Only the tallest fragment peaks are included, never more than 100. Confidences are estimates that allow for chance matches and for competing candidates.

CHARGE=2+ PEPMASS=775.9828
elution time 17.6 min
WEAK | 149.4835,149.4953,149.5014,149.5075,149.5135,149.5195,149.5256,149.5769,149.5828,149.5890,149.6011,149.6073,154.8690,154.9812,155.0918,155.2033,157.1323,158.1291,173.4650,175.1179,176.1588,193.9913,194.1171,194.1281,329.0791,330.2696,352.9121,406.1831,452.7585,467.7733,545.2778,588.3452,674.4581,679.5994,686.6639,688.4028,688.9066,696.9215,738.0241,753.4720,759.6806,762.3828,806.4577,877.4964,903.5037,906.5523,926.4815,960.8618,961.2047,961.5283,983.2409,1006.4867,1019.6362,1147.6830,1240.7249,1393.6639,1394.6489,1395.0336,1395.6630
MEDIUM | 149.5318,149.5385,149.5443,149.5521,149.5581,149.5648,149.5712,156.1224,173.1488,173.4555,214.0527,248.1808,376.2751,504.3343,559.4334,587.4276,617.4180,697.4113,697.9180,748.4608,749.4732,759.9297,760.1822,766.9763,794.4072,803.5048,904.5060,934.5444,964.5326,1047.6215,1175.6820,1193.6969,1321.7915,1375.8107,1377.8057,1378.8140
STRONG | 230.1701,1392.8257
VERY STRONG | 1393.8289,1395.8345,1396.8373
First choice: (+229.16)-K(+229.16)SEMLQK(+229.16)
Assignment confidence: very strong
Modifications: a TMT 6/10/11-plex tag on the N-terminus, a TMT 6/10/11-plex tag on K1 and a TMT 6/10/11-plex tag on K7 | Formula: C60[13C]12H126N13[15N]3O18S | Precursor mass error: +2.6 ppm | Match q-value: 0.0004 | Source protein: FMR1 neighbor protein (FMR1NB, Q8N0W7) | Stretches of unproven order: none
Labelled peaks: 230.1701 whole tag, 376.2751 y1, 467.7733 b4^2+, 504.3343 y2, 559.4334 a1, 587.4276 b1, 588.3452 b6^2+, 617.4180 y3, 674.4581 b2, 748.4608 y4, 766.9763 precursor-18^2+, 803.5048 b3, 877.4964 y5, 906.5523 a4, 934.5444 b4, 964.5326 y6, 1019.6362 a5, 1047.6215 b5, 1147.6830 a6, 1175.6820 b6

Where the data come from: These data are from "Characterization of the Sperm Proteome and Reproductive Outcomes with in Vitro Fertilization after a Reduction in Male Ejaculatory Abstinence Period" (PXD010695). Organism(s): Homo sapiens. Experimental condition: material: sperm from semen; clinical group: normal. Protease for the digest: trypsin. Acquisition details: instrument Orbitrap Fusion, fragmentation HCD.